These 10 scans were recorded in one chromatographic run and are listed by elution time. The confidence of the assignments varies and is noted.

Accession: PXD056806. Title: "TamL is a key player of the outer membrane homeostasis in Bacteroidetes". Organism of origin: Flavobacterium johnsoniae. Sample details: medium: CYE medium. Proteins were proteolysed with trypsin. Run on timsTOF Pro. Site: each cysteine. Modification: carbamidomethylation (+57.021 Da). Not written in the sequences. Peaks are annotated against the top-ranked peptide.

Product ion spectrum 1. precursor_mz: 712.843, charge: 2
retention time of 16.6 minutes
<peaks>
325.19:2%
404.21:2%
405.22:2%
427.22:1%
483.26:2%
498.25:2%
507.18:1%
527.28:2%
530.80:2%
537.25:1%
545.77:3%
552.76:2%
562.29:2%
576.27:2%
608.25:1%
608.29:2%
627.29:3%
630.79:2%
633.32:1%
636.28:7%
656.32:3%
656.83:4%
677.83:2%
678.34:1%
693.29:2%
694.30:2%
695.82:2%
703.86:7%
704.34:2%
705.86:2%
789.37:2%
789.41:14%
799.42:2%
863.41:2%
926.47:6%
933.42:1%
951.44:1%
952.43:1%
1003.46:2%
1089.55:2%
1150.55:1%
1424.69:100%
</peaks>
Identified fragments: 562.29 y5, 608.29 a5, 630.79 b12-18^2, 636.28 b5, 693.29 b6, 704.34 prec-17^2, 789.41 y8, 863.41 b8, 926.47 y9, 1003.46 b10-18, 1089.55 y10, 1424.69 prec
ID: ATYYHGGLSAQEK
Estimated probability: 90%
Other candidates: nothing close
Share of listed intensity explained: 69%
Order taken from the database: A1-Y3, G7-L8, S9-K13

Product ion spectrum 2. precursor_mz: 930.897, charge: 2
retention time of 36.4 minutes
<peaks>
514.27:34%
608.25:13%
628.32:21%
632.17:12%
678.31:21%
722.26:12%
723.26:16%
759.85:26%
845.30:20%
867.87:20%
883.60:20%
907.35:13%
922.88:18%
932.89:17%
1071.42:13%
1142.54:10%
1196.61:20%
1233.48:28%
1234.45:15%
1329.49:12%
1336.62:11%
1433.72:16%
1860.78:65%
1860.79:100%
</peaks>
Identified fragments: 514.27 y4, 628.32 y5, 678.31 y11^2, 722.26 b7, 907.35 b9, 1233.48 b11, 1329.49 b12-18, 1860.79 prec
ID: AGFDDTDGQYYNPQNR
Estimated probability: 90%
Other candidates: nothing close
Share of listed intensity explained: 43%
Taxon: Flavobacterium johnsoniae
Order taken from the database: A1-D5, T6-D7, G8-Q9, P13-R16

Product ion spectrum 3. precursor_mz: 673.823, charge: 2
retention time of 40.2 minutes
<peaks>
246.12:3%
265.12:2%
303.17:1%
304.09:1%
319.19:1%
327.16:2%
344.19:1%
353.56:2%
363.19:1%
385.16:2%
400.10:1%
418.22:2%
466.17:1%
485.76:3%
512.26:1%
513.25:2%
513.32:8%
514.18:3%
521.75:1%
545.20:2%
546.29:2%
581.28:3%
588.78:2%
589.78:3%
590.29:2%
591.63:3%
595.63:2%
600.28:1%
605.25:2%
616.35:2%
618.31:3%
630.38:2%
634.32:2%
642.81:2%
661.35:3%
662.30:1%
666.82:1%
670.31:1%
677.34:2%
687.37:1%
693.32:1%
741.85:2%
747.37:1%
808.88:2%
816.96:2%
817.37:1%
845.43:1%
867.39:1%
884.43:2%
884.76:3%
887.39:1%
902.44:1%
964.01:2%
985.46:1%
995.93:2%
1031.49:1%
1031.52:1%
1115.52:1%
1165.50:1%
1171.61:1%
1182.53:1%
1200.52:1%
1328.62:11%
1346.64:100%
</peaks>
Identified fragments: 327.16 b4-17, 344.19 b4, 363.19 y3, 512.26 b5-18, 513.25 b5-17, 670.31 y6, 677.34 b6, 817.37 y7, 985.46 y8-18, 1182.53 b11-18, 1200.52 b11, 1346.64 prec
ID: KAGSWFSYGDTK
Estimated probability: 90%
Other candidates: nothing close
Share of listed intensity explained: 51%
Taxon: Flavobacterium johnsoniae
Order taken from the database: K1-S4, S7-G9, D10-T11

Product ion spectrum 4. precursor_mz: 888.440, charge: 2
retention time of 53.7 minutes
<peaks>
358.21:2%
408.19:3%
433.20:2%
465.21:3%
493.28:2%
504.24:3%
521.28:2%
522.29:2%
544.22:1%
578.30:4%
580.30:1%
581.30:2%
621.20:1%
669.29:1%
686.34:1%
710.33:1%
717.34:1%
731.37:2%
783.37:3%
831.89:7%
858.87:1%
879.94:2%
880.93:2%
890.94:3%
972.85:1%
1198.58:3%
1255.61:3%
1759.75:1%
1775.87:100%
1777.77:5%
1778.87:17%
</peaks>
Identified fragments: 358.21 b3, 433.20 y4, 493.28 a4, 504.24 y5, 521.28 b4, 578.30 b5, 731.37 y7, 783.37 y15^2, 831.89 y16^2, 879.94 prec-17^2, 1198.58 y12, 1255.61 y13, 1775.87 prec
ID: IPFYGPAGNQINAGNDK
Estimated probability: 99%
Other candidates: nothing close
Share of listed intensity explained: 73%
Taxon: Flavobacterium johnsoniae
Order taken from the database: P6-Q10, I11-N12, G14-K17

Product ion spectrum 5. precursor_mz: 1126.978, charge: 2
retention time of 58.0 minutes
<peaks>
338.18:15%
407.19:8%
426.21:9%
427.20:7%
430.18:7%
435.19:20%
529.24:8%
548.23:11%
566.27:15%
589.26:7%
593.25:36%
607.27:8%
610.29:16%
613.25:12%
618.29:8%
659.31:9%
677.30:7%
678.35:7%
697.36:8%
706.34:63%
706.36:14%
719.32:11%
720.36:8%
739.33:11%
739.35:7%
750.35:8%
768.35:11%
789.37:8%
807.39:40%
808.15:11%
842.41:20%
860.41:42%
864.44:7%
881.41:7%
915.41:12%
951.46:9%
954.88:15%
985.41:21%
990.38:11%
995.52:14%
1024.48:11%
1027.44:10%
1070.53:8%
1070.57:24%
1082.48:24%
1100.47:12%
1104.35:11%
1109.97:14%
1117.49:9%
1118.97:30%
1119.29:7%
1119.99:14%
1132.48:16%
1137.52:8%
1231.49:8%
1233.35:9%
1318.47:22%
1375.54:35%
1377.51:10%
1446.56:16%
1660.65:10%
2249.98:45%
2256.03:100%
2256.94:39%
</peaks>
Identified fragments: 338.18 y2, 407.19 a4, 435.19 b4, 593.25 b6, 610.29 y5, 706.34 b7, 739.33 y6, 789.37 b8-18, 807.39 b8, 860.41 b9-18, 985.41 y8, 1137.52 b12, 1231.49 y10, 1375.54 y12, 1446.56 y13
ID: EAAYSAITAGSDMDMESNAYR
Estimated probability: 98%
Other candidates: nothing close
Share of listed intensity explained: 33%
Order taken from the database: E1-Y4, S5-A6, G10-S11, D14-M15, S17-A19, Y20-R21

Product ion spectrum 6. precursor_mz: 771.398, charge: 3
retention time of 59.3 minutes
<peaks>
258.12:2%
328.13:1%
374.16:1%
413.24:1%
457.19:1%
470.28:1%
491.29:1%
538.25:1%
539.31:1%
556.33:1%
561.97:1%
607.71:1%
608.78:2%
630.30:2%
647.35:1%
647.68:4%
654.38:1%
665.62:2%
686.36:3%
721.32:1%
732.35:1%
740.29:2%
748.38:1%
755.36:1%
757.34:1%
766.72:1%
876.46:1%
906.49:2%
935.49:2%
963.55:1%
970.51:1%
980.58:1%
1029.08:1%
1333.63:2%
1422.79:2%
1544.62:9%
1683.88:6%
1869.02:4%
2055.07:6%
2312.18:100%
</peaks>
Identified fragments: 539.31 y4-17, 556.33 y4, 647.35 y17^3, 654.38 y11^2, 906.49 y15^2, 963.55 y8-17, 970.51 y17^2, 980.58 y8, 1683.88 y14, 1869.02 y16, 2055.07 y18, 2312.18 prec
ID: AWDAGKFDNEVVPVEVPQRR
Estimated probability: 90%
Other candidates: nothing close
Share of listed intensity explained: 71%
Order taken from the database: A1-W2, F7-N9, E10-V12, P13-V16, P17-R20

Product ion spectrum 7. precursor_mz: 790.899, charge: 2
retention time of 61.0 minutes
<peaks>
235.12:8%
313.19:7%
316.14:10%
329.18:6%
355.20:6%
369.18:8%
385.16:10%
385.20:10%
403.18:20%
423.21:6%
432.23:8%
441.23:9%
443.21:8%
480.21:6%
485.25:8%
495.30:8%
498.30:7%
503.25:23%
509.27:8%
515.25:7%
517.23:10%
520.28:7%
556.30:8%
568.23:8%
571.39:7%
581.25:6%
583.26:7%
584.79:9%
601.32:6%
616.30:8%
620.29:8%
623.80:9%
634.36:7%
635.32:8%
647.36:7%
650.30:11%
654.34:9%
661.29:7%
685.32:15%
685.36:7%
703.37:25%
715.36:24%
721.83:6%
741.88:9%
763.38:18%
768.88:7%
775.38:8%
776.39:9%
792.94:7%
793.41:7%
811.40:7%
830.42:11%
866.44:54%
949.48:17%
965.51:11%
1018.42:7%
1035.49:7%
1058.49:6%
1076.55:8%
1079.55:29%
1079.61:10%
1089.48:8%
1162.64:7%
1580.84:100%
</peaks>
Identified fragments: 403.18 b4, 485.25 y4-18, 503.25 y4, 616.30 b6, 685.36 y6-18, 703.37 y6, 715.36 b7, 866.44 y7, 965.51 y8, 1079.55 y9
ID: SLSDVNVYSIDNVR
Estimated probability: 90%
Other candidates: nothing close
Share of listed intensity explained: 28%
Order taken from the database: S1-D4, S9-I10, D11-R14
Probable second peptide in the scan: YKEVLSVLESATDK (2+, m/z 791.42): 520.28 b4, 650.30 y6, 763.38 y7, 949.48 y9

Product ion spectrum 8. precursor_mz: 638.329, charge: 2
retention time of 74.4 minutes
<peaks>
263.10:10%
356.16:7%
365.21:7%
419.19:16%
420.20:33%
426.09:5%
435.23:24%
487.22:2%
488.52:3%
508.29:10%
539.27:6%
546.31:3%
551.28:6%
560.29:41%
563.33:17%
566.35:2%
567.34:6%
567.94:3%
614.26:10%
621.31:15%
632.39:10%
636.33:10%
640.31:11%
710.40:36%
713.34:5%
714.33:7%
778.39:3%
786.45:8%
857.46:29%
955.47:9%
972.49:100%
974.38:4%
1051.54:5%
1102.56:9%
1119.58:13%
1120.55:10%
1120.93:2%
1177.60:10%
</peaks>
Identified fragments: 263.10 internal-FD, 419.19 b4, 435.23 y3, 546.31 y4-17, 551.28 b9^2, 560.29 y8^2, 563.33 y4, 710.40 y5, 713.34 b6, 857.46 y6, 955.47 y7-17, 972.49 y7, 1102.56 y8-17, 1119.58 y8
ID: GVFDFFKPYR
Estimated probability: 99%
Other candidates: nothing close
Share of listed intensity explained: 63%
Order taken from the database: G1-V2, P8-Y9

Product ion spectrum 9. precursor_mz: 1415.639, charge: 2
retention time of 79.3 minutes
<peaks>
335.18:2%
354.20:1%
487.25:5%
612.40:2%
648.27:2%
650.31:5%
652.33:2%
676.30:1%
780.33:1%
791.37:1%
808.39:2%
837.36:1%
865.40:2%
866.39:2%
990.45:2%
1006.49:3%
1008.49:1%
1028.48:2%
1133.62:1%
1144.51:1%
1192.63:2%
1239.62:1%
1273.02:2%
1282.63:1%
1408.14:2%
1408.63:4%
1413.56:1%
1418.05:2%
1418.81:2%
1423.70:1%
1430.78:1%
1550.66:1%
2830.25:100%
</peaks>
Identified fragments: 487.25 y5, 650.31 y6, 791.37 y8-17, 808.39 y8, 865.40 b8, 1006.49 y10, 1028.48 b9
ID: SDTFDVVTYNMEFFGAPTSAYGPADK
Estimated probability: 60%
Other candidates: other 40%

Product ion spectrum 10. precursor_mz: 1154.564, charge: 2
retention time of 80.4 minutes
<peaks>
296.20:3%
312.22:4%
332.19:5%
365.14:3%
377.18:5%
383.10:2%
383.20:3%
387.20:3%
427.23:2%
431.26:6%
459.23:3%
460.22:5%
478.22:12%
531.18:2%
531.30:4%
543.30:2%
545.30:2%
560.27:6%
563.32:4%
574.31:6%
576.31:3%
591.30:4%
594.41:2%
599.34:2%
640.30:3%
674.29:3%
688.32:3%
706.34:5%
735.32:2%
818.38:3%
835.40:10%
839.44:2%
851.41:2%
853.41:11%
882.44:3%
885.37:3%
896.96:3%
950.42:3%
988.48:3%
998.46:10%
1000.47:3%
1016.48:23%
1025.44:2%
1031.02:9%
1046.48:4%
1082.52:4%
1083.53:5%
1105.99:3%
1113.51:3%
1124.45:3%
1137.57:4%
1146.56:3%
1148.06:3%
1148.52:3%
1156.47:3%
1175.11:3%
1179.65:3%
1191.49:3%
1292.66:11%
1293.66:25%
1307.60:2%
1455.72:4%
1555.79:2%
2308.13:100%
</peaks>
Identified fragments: 332.19 y3, 377.18 b3, 431.26 y4, 460.22 b4-18, 478.22 b4, 688.32 b6-18, 706.34 b6, 835.40 b7-18, 839.44 y7, 853.41 b7, 988.48 a8, 998.46 b8-18, 1016.48 b8, 1082.52 y9, 1083.53 y9+i, 1113.51 b9, 1292.66 y11, 1455.72 y12, 2308.13 prec
ID: TFQTLDFYPINENFFVNAK
Estimated probability: 99%
Other candidates: nothing close
Share of listed intensity explained: 59%
Taxon: Flavobacterium johnsoniae
Order taken from the database: T1-Q3, L5-D6, N11-E12, N13-F15, N17-K19